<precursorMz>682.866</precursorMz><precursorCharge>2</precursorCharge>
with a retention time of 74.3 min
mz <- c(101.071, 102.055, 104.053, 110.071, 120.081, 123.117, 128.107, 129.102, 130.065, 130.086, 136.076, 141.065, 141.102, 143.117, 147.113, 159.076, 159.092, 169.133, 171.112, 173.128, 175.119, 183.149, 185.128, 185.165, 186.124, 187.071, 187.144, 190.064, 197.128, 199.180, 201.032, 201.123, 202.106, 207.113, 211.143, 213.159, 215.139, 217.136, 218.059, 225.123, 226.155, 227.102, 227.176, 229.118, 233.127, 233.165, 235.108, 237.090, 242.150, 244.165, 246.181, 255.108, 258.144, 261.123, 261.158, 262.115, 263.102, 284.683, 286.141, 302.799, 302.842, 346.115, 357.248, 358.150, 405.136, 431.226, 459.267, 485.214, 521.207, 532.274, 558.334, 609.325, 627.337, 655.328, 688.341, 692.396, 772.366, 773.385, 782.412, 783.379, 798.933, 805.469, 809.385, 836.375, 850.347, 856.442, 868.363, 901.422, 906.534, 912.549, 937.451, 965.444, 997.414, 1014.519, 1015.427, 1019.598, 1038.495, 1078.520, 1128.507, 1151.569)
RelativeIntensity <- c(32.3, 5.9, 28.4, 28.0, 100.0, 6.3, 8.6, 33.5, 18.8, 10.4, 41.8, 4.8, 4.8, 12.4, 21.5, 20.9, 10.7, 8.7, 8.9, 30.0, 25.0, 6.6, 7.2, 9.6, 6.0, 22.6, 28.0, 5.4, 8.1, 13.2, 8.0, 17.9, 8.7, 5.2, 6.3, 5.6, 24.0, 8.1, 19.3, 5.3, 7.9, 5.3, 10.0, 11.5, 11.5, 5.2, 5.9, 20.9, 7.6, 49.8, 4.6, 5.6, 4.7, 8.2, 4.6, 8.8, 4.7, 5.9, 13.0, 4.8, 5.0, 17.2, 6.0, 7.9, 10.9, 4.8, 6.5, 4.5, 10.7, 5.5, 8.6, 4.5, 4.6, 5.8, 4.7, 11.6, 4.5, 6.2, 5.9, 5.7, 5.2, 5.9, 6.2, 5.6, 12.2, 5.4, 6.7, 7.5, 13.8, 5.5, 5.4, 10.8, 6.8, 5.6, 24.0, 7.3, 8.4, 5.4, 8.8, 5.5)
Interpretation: GC[Carbamidomethyl]QLTLTFSIPK
How sure: high, 99%
Not ruled out: nothing close
Modifications: carbamidomethylation on C2 | Monoisotopic mass: 1363.7170 Da | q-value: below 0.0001 | Taxon: Mus musculus | Observed mass: 1363.717 Da | Stretches of unproven order: G1-C2, T7-S9
Fragment assignments:
* 101.07 = Imm-Q
* 120.08 = Imm-F
* 129.10 = y1-H2O
* 130.09 = y1-NH3
* 147.11 = y1
* 190.06 = a2
* 218.06 = b2
* 226.16 = y2-H2O
* 244.17 = y2
* 346.12 = b3
* 357.25 = y3
* 655.33 = b6-H2O
* 692.40 = y6
* 805.47 = y7
* 906.53 = y8
* 1019.60 = y9
Likely co-fragmented peptide: YHGYPYSFLMS/2 at m/z 682.80, with y2 237.09, b3 358.15, b7 868.36, b8 1015.43, b9 1128.51

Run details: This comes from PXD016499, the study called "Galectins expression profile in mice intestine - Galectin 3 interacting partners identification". Source organism: Mus musculus. The study asks whether glycolipid- and galectin-driven (GL-Lect) endocytosis operates in mouse intestinal enterocytes. Galectins in jejunum enterocyte lysates were enriched with lactose beads and identified by MS. His-tagged galectin-3 bound to jejunum (versus PBS alone) was pulled down with Ni-NTA to identify its binding partners. Conditions of this sample: strain: C57BL/6; material: jejunum enterocytes. Enzymatic digestion was performed using trypsin. The method of fragmentation was HCD.